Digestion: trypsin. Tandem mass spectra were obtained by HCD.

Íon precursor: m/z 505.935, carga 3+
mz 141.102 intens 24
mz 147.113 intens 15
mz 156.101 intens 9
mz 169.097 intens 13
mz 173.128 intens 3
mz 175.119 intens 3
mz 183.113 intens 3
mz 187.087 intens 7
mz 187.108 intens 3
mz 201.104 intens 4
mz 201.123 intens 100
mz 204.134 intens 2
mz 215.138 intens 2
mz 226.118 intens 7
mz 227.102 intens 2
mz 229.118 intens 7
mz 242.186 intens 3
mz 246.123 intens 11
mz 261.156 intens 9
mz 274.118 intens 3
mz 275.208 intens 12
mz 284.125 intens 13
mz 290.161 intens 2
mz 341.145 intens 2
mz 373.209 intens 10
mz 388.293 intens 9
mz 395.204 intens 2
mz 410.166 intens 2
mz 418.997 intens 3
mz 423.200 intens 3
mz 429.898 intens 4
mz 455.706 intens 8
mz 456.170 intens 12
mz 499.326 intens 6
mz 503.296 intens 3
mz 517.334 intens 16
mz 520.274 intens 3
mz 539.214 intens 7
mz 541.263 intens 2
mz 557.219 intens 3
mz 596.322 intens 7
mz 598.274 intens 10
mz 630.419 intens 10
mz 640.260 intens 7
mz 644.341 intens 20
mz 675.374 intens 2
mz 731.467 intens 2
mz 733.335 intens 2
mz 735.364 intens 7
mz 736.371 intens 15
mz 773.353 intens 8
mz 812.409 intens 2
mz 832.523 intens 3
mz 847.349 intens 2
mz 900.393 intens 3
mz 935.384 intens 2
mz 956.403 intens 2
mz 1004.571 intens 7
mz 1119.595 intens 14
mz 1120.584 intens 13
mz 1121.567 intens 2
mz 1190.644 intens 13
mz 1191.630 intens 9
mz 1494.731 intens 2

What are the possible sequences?
DIPADGDTTIEIKK
Chance of being right: 99%

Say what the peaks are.
201.123 a2
141.102 internal PA-CO
644.341 y12^2
517.334 y4
147.113 y1
1119.595 y10
169.097 internal PA
1190.644 y11
284.125 internal PAD
275.208 y2
456.170 internal PADGD
630.419 y5
388.293 y3
229.118 b2
1004.571 y9
499.326 y4-H2O
429.898 y12^3
242.186 internal IK
832.523 y7
557.219 internal PADGDT
341.145 internal PADG
215.138 internal TI
731.467 y6